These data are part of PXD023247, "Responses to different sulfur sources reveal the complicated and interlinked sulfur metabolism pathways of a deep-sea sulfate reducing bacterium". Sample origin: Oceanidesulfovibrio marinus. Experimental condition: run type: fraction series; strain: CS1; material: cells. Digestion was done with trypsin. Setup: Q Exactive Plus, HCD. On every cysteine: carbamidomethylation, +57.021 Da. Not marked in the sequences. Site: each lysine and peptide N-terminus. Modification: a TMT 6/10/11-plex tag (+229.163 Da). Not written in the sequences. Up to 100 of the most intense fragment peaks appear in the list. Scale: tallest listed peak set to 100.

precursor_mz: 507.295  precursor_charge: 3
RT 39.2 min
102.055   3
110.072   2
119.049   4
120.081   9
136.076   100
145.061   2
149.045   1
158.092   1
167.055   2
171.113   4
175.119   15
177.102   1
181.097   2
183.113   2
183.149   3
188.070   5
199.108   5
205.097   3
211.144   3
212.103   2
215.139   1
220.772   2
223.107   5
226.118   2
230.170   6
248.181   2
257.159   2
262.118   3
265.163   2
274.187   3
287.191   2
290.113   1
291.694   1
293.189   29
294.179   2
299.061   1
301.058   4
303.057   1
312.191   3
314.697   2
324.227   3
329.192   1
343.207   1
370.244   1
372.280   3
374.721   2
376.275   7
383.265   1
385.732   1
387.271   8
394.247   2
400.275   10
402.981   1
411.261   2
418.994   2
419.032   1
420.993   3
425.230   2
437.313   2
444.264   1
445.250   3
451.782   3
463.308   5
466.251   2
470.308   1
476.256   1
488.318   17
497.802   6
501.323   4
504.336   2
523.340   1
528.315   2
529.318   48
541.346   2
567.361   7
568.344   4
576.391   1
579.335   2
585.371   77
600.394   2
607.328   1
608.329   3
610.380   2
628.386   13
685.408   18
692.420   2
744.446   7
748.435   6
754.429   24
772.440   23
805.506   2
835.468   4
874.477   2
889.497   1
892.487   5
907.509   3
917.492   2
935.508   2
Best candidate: GIEVGSYPTLVR
Confidence: secure, 99%
Not ruled out: -
Modified residues: only the fixed ones; Molecular formula: C66[13C]4H115N16[15N]O20; Theoretical neutral mass: 1518.8609 Da; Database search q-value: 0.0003; Source protein: Hydantoinase/oxoprolinase family protein (DQK91_07340, A0A6P1ZMB1); Organism: Oceanidesulfovibrio marinus; Measured neutral mass: 1518.863 Da; Residues whose order the peaks leave open: none
Interpreted peaks:
mz,ion
102.055,immonium E
136.076,immonium Y
145.061,GS internal
158.092,y1-NH3
171.113,PT-CO internal
175.119,y1
181.097,PT-H2O internal
199.108,PT internal
215.139,TL internal
230.170,tag ion
257.159,y2-NH3
274.187,y2
287.191,b1
293.189,y5++
294.179,PTL-H2O internal
312.191,PTL internal
370.244,y3-NH3
372.280,a2
374.721,y6++
387.271,y3
400.275,b2
411.261,PTLV internal
470.308,y4-H2O
488.318,y4
501.323,a3
529.318,b3
567.361,y5-H2O
568.344,y5-NH3
585.371,y5
600.394,a4
610.380,b4-H2O
628.386,b4
685.408,b5
744.446,a6
748.435,y6
754.429,b6-H2O
772.440,b6
835.468,y7
874.477,y8-H2O
892.487,y8
907.509,a7
917.492,b7-H2O
935.508,b7